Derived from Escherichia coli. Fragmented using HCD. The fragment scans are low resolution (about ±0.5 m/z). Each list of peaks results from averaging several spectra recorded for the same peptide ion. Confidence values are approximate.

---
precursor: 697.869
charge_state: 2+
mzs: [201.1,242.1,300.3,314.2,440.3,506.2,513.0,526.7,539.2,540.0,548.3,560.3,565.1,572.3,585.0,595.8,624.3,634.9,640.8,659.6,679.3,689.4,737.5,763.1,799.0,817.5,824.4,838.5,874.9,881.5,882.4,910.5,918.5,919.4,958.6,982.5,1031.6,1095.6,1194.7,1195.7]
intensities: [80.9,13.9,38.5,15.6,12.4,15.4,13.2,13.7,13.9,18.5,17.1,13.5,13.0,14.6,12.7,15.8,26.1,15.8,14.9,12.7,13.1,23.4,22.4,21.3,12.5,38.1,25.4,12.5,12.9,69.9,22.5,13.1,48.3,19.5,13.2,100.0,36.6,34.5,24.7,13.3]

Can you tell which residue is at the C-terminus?
R, arginine.

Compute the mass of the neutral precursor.
A neutral mass of 1393.723 Da follows from (m/z − 1.00728) × 2.

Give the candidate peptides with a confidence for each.
TVVLTGSLSQM(+15.99)SR - confident

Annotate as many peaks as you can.
624.3 y5
737.5 y6
824.4 y7
881.5 y8
982.5 y9
1095.6 y10
548.3 y10 2+
1194.7 y11
201.1 b2
300.3 b3
958.6 a10
882.4 y8 isotope
1195.7 y11 isotope

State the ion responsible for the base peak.
m/z 982.5 corresponds to y9, i.e. the last 9 residues (TGSLSQMSR), charge 1+.

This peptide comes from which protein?
DNA ligase (ligA, P15042), residues 602 to 614.